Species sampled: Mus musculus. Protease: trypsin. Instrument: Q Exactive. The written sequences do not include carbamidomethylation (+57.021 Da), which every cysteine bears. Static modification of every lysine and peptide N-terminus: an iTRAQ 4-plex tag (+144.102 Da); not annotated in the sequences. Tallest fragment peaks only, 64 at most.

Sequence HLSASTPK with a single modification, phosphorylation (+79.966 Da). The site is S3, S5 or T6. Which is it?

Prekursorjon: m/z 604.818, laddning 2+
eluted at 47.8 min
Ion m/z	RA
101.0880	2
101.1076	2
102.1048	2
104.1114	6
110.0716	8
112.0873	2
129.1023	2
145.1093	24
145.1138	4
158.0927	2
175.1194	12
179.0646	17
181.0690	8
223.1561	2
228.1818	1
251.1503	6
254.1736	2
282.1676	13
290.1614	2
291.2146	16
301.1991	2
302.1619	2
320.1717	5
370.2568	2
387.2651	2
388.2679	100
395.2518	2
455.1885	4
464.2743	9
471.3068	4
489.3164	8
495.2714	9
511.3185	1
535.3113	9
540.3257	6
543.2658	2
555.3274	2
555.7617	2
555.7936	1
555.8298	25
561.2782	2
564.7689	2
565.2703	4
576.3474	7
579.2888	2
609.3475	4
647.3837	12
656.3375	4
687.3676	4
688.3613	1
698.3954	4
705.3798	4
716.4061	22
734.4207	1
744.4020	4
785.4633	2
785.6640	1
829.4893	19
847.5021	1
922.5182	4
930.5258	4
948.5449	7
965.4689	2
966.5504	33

Compatible with y4 at 576.3474 and y5 at 647.3837: S3. Not compatible: S5. Compatible with y3 at 489.3164, y4 at 576.3474 and y5 at 647.3837: S3. Not compatible: T6. Result: site S3, HLS[Phospho]ASTPK.

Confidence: 99%
Assignments:
110.0716: immonium H
145.1093: intact tag
254.1736: a1
282.1676: b1
291.2146: y1
370.2568: y2-H2O
388.2679: y2
395.2518: b2
464.2743: b3-H3PO4
471.3068: y3-H2O
489.3164: y3
535.3113: b4-H3PO4
555.8298: p-H3PO4^2+
576.3474: y4
647.3837: y5
716.4061: y6-H3PO4
829.4893: y7-H3PO4